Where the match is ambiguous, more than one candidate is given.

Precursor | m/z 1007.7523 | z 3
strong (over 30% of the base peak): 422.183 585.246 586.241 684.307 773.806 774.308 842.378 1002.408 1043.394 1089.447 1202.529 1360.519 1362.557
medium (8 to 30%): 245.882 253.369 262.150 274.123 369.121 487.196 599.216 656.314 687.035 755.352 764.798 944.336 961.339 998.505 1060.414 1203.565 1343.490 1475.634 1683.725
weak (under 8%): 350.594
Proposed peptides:
1) QPC(cam)ETC(cam)ANVGENWLC(cam)LSC(cam)SAVYC(cam)SR [confident]
Chemical formula: C122H189N37O43S5; Calculated mass: 3020.2344 Da; Intensity explained: 76%; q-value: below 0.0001; Source protein: UBP-type domain-containing protein (NEMVEDRAFT_v1g239997, A7RQL5); Neutral mass: 3020.235 Da; Order not fixed by the main ion series: Q1-N8, G10-N12, S24-R25
Fragment ions: 262.150 is y2, 369.121 is b3-NH3, 422.183 is y3, 585.246 is y4, 599.216 is b5-NH3, 684.307 is y5, 755.352 is y6, 842.378 is y7, 944.336 is b8-NH3, 961.339 is b8, 1002.408 is y8, 1043.394 is b9-NH3, 1060.414 is b9, 1089.447 is y9, 1202.529 is y10, 1343.490 is b12-NH3, 1360.519 is b12, 1362.557 is y11, 1475.634 is y12

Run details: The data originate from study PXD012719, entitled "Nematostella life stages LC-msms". organism=Nematostella vectensis. Cleaved with trypsin. Recorded with HCD fragmentation (instrument: Q Exactive).